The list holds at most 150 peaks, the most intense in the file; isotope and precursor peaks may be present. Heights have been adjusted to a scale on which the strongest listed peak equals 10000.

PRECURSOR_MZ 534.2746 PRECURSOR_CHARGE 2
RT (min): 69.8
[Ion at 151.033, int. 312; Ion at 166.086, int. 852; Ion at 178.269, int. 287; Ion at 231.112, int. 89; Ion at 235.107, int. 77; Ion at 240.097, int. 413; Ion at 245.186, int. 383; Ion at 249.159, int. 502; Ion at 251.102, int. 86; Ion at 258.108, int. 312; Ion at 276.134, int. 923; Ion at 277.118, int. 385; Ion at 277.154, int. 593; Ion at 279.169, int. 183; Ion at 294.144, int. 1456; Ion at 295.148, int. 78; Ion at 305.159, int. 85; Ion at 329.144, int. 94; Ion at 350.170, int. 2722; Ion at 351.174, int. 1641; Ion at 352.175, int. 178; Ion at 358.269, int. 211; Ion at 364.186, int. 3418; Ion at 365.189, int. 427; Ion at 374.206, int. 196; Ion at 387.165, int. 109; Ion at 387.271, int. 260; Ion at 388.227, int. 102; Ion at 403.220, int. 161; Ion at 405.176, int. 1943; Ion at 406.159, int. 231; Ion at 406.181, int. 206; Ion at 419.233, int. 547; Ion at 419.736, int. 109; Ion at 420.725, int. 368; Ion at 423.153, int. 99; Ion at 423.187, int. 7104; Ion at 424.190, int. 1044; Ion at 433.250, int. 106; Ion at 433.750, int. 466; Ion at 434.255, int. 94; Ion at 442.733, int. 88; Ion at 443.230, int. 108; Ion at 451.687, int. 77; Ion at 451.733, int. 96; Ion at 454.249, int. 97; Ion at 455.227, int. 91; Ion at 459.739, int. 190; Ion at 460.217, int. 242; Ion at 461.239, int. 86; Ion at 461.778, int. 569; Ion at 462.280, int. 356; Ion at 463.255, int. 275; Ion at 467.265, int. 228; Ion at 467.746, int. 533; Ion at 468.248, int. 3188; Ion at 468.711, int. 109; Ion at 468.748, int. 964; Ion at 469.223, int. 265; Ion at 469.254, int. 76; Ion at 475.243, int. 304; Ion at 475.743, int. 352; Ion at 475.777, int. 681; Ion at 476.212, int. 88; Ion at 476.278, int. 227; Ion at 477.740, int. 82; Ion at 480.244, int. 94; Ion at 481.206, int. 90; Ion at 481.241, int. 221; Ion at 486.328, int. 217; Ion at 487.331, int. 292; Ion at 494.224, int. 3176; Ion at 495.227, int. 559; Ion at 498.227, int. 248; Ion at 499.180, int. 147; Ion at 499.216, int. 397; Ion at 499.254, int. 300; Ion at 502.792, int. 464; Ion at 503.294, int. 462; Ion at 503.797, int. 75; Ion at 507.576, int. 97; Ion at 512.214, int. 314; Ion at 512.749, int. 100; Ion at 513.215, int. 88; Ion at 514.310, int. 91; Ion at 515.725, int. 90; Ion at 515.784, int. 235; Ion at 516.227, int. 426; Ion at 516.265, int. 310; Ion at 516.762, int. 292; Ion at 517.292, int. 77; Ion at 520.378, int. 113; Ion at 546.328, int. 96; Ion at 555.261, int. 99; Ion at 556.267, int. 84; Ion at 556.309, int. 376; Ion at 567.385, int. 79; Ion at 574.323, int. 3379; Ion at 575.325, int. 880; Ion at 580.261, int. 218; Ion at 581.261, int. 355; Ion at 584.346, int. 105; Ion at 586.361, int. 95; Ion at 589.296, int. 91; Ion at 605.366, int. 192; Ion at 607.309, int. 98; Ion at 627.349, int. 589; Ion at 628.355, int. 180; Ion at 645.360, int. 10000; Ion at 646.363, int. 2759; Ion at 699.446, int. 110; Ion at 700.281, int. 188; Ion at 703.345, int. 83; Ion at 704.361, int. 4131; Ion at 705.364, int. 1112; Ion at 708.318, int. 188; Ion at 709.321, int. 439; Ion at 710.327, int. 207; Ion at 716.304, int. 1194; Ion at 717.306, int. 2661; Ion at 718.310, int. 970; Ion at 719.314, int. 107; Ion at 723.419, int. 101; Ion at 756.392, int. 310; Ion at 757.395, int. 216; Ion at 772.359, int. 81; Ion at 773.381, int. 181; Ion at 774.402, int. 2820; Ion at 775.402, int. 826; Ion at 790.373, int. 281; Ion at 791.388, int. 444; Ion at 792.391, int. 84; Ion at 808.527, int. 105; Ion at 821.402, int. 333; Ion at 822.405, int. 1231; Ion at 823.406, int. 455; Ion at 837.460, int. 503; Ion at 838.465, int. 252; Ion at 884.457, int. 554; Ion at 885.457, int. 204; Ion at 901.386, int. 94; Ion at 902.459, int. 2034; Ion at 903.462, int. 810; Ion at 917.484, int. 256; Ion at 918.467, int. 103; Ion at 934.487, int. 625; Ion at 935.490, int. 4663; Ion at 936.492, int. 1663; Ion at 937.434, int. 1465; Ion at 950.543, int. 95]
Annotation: 166.086: y1; 240.097: int(EQ-H2O); 249.159: a2; 251.102: int(YS); 258.108: int(EQ); 276.134: y2-H2O; 277.118: y2-NH3; 277.154: b2; 294.144: y2; 295.148: y2 M+1; 329.144: int(AEQ); 364.186: b3; 365.189: b3 M+1; 405.176: y3-H2O; 406.159: y3-NH3; 406.181: y3-H2O M+1; 423.187: y3; 424.190: y3 M+1; 443.230: b4-H2O; 461.239: b4; 476.212: y4-H2O; 494.224: y4; 495.227: y4 M+1; 546.328: a5; 556.309: b5-H2O; 574.323: b5; 575.325: b5 M+1; 589.296: y5-H2O; 607.309: y5; 627.349: b6-H2O; 628.355: b6-H2O M+1; 645.360: b6; 646.363: b6 M+1; 704.361: y6; 705.364: y6 M+1; 756.392: b7-H2O; 757.395: b7-H2O M+1; 773.381: y7-H2O; 774.402: b7; 775.402: b7 M+1; 791.388: y7; 792.391: y7 M+1; 884.457: b8-H2O; 885.457: b8-H2O M+1; 902.459: b8; 903.462: b8 M+1; 937.434: y8-NH3
Peptide: LYSPLAEQF - 0.99
Modifications: none
Monoisotopic mass: 1066.5335 Da
Precursor mass error: +1.1 ppm
Intensity explained: 58%
Cleavages seen: 7 of 8
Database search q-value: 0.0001
Protein: GATOR1 complex protein NPRL3 (NPRL3, Q12980)
Position in protein: 344-352
Stretches of unproven order: L1-Y2
Probably mixed in: LYSSEQLLI, 2+, precursor 533.30. Ions: 245.186: y2; 358.269: y3; 486.328: y4; 580.261: b5; 708.318: b6; 821.402: b7; 934.487: b8

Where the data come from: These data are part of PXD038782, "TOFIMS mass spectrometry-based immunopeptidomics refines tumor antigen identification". Organism(s): Homo sapiens. The sample: extract: HLA ligand immunoaffinity purification; method: Orbitrap Fusion Lumos DDA. Keep in mind that nobody digested this sample with a protease before measuring it. Fragmentation = CID.